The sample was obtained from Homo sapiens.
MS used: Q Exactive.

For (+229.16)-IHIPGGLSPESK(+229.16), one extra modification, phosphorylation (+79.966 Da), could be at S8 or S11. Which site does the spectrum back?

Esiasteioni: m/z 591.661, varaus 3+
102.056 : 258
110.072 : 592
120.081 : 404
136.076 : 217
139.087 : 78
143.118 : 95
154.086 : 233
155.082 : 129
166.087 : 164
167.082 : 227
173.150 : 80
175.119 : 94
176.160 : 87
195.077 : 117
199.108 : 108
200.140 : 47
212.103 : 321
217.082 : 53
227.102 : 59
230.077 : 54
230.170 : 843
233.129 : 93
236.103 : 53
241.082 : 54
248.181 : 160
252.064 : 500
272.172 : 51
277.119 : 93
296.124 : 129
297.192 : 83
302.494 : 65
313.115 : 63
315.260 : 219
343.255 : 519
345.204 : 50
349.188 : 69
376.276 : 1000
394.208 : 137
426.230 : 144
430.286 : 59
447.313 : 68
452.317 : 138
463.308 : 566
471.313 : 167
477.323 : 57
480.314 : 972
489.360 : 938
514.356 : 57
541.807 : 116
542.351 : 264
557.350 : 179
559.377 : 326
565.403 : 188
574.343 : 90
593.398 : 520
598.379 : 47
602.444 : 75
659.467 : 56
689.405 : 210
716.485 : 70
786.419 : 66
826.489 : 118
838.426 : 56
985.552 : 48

(+229.16)-IHIPGGLS(+79.97)PESK(+229.16), with S8 as the site. What is seen for y(4)(2+) at 345.204, y(2) at 463.308 and y(4) at 689.405 fits S8 and does not fit S11.

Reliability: confident, 99%
Peak assignments: 376.276 [y(1)], 480.314 [b(2)], 230.170 [cleaved tag], 110.072 [immonium H], 463.308 [y(2)], 593.398 [b(3)], 343.255 [b(1)], 212.103 [internal PGG], 102.056 [immonium E], 315.260 [a(1)], 689.405 [y(4)], 565.403 [a(3)], 452.317 [a(2)], 155.082 [internal PG], 541.807 [y(9)-H3PO4(2+)], 199.108 [internal PE-CO], 574.343 [y(3)-H2O], 227.102 [internal PE], 217.082 [internal ES], 345.204 [y(4)(2+)], 985.552 [y(8)-H3PO4]